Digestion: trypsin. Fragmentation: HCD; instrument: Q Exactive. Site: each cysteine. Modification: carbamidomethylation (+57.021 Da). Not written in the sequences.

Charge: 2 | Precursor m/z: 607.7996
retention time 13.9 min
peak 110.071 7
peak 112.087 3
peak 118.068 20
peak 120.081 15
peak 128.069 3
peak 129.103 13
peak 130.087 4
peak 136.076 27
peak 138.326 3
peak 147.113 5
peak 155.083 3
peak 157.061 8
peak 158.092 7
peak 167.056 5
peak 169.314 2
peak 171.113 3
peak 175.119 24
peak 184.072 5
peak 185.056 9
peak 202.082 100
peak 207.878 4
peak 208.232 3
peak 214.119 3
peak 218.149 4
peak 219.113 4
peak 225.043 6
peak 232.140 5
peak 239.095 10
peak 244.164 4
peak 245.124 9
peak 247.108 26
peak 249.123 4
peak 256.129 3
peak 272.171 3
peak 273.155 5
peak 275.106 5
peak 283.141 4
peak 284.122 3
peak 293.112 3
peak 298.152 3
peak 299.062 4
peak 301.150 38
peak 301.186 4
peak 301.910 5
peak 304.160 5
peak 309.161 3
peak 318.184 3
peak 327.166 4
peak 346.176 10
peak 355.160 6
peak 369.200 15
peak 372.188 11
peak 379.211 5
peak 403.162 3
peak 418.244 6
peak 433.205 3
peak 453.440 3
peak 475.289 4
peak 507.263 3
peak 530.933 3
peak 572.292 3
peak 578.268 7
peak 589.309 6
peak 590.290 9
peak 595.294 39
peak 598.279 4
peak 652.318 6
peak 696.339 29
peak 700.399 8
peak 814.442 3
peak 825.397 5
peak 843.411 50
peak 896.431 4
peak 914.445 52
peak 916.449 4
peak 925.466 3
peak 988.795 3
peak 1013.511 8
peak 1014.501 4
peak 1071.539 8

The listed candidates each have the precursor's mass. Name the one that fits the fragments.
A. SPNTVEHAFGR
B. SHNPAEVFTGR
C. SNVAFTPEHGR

C, peptide SNVAFTPEHGR. Ion matches (b and y): 4 for A, 2 for B and 13 for C.

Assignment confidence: 99%
Fragment matches: 110.071 (H immonium), 112.087 (R-NH3 immonium), 120.081 (F immonium), 158.092 (y1-NH3), 171.113 (VA internal), 175.119 (y1), 184.072 (b2-H2O), 185.056 (b2-NH3), 202.082 (b2), 214.119 (NV internal), 219.113 (AF internal), 232.140 (y2), 249.123 (FT internal), 273.155 (a3), 283.141 (b3-H2O), 284.122 (b3-NH3), 298.152 (y5(2+)), 301.150 (b3), 346.176 (FTP internal), 355.160 (b4-NH3), 369.200 (y3), 372.188 (b4), 507.263 (y9(2+)), 578.268 (y5-NH3), 595.294 (y5), 696.339 (y6), 825.397 (y7-H2O), 843.411 (y7), 896.431 (y8-H2O), 914.445 (y8), 1013.511 (y9)